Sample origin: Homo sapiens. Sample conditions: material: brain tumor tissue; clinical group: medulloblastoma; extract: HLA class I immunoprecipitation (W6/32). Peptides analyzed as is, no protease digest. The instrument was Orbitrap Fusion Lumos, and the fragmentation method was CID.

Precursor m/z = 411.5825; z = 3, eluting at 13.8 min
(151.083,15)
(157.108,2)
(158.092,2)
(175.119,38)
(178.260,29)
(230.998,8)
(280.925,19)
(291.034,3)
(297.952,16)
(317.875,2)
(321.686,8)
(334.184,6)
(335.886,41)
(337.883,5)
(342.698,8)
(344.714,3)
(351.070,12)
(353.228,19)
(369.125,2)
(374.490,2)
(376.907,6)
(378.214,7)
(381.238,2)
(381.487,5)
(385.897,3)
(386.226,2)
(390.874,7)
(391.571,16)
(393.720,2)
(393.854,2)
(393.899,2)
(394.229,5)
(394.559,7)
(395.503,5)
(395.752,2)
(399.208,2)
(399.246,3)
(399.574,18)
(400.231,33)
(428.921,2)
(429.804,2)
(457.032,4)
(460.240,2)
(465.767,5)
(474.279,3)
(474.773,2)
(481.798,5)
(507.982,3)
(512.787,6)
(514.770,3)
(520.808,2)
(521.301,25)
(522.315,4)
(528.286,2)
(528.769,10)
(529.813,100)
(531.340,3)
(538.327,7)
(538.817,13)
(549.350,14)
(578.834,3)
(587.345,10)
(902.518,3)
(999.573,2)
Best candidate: RNKERFVKR
P(correct): 99%
Molecular formula: C53H93N21O13; Calculated monoisotopic mass: 1231.7262 Da; Precursor mass error: -0.4 ppm; Backbone bonds with an ion: 7 of 8; Protein match: KRR1 small subunit processome component homolog (KRR1, Q13601); Observed mass: 1231.726 Da
What each peak is: 175.119 = y1, 549.350 = y4, 353.228 = y5^2, 481.798 = y7^2, 538.817 = y8^2, 399.246 = b3, 528.286 = b4, 342.698 = b5^2, 465.767 = b7^2, 529.813 = b8^2, 157.108 = y1-H2O, 158.092 = y1-NH3, 531.340 = y4-H2O, 344.714 = y5-NH3^2, 381.238 = b3-H2O, 334.184 = b5-NH3^2, 520.808 = b8-H2O^2, 521.301 = b8-NH3^2